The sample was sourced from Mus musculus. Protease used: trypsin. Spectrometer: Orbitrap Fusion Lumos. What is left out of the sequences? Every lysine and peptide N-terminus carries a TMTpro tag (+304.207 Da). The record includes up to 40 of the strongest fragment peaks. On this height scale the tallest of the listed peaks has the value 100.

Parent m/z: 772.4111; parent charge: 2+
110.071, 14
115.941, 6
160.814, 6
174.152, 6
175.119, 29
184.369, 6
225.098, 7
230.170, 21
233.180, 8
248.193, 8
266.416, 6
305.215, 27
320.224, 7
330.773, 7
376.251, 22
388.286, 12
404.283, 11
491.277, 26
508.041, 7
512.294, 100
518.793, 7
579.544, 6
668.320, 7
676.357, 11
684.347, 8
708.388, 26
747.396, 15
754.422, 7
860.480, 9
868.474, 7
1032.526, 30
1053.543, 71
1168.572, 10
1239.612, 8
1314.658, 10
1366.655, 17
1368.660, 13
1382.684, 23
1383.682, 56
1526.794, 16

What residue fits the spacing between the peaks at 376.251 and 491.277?
The spacing of 115.026 matches aspartate (D), whose residue mass is 115.027.

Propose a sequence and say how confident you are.
ADGQALGDSHLR (prob. 0.99)

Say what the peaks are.
| m/z | ion |
|---|---|
| 512.294 | y4 |
| 1053.543 | y10 |
| 1032.526 | b8 |
| 175.119 | y1 |
| 305.215 | tag ion |
| 491.277 | b2 |
| 376.251 | b1 |
| 747.396 | b5 |
| 110.071 | Imm-H |
| 676.357 | b4 |
| 1168.572 | y11 |
| 860.480 | b6 |
| 684.347 | y6 |
| 225.098 | SH internal |

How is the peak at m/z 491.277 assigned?
That's b2 at m/z 491.277, in other words the first 2 residues (AD), charge 1+.

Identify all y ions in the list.
y1, y4, y6, y10 and y11.

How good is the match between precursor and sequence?
The expected m/z is 772.4110, making the error +0.1 ppm.